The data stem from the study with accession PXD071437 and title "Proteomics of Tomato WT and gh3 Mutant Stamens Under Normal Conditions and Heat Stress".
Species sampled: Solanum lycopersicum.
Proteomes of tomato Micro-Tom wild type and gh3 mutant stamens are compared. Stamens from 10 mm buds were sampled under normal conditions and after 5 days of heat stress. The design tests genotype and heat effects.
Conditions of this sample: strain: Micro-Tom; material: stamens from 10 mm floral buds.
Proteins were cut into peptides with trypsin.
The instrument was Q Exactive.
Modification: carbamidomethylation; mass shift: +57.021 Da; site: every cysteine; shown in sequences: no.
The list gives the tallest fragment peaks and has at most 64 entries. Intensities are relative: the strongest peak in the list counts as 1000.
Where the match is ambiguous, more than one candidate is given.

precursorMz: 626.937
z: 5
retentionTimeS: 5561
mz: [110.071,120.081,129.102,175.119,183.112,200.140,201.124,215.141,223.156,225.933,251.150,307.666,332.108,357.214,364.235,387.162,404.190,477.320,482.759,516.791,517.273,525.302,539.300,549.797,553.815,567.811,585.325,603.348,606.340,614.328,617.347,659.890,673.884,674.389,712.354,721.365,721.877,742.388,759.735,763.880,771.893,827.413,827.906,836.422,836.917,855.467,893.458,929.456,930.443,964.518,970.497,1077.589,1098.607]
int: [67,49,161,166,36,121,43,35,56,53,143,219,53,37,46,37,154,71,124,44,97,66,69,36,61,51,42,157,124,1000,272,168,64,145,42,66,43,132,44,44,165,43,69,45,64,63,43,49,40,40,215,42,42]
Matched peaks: H immonium (110.071) | y1 (175.119) | a2 (223.156) | b2 (251.150) | y5++ (307.666) | internal TDD (332.108) | internal DIK (357.214) | b3 (364.235) | y3-NH3 (387.162) | y3 (404.190) | b4 (477.320) | b8++ (482.759) | y4 (517.273) | b9++ (539.300) | y9++ (549.797) | y10++ (606.340) | y5 (614.328) | b11++ (617.347) | b12++ (673.884) | y12-H2O++ (712.354) | y12++ (721.365) | y6 (742.388) | y13++ (771.893) | y14-H2O++ (827.413) | y14-NH3++ (827.906) | y14++ (836.422) | y14++ M+1 (836.917) | y7 (855.467) | b8 (964.518) | y8 (970.497) | b9 (1077.589) | y9 (1098.607)
First choice: HLILKEDDIVGILETDDIKDLQPLNDR
Probability correct: 0.99
Lower-ranked matches: none
Modified residues: none
Molecular formula: C137H228N36O47
Monoisotopic mass: 3129.6558 Da
Bond coverage: 19 of 26
Residues the ladder does not order: H1-L2, K5-D8, V10-G11, N25-D26